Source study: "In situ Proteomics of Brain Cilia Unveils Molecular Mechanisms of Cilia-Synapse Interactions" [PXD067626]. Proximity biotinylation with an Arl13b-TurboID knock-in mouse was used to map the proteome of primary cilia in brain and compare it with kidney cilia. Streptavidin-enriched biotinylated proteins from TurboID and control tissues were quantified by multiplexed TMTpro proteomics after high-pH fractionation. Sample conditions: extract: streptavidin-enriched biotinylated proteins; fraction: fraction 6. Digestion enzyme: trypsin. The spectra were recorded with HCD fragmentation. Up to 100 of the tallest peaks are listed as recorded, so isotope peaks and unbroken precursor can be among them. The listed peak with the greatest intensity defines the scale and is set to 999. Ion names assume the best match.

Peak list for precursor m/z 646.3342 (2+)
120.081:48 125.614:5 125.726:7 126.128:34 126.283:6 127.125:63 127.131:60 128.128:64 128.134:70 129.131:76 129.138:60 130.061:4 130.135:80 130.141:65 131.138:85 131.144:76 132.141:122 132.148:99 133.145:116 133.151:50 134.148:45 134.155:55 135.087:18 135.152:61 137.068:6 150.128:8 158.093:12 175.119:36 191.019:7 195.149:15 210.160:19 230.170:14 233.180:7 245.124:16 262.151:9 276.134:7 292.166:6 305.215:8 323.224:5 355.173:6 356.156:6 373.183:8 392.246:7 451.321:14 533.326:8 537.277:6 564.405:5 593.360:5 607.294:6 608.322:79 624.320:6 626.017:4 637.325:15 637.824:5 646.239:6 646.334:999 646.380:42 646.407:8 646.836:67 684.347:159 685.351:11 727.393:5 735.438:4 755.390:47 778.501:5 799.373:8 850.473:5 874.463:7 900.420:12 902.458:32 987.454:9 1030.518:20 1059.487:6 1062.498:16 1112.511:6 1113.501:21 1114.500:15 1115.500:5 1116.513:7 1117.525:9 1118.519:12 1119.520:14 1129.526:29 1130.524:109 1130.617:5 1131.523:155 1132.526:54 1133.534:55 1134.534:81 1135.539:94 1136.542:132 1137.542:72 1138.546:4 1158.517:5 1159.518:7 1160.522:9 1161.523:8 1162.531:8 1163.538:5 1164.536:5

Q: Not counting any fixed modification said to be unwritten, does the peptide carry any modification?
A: Yes, specifically a TMTpro tag on the N-terminus.

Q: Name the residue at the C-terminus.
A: R = arginine.

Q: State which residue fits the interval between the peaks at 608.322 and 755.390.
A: The gap is 147.068, which matches phenylalanine (F), residue mass 147.068.

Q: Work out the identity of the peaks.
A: 175.12 y1, 262.15 y2, 537.28 y4, 684.35 y5, 799.37 y6, 900.42 y7, 392.25 b1, 608.32 b3, 755.39 b4, 902.46 b5, 1030.52 b6, 158.09 y1-NH3, 245.12 y2-NH3, 373.18 y3-NH3, 727.39 a4, 874.46 a5, 637.33 parent-H2O^2, 646.33 parent^2, 120.08 immonium F, 305.22 cleaved tag, 126.13 reporter, 127.13 reporter, 127.13 reporter, 128.13 reporter, 128.13 reporter, 129.13 reporter, 129.14 reporter, 130.14 reporter, 130.14 reporter, 131.14 reporter, 131.14 reporter, 132.14 reporter, 132.15 reporter, 133.15 reporter, 133.15 reporter, 134.15 reporter, 134.16 reporter, 135.15 reporter, 637.82 parent-H2O^2+i, 646.84 parent^2+i, 685.35 y5+i

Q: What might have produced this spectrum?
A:
* (+304.21)-STDFFQSR (confidence 99%)

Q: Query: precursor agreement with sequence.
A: The m/z calculates to 646.3337, so the error is +0.7 ppm.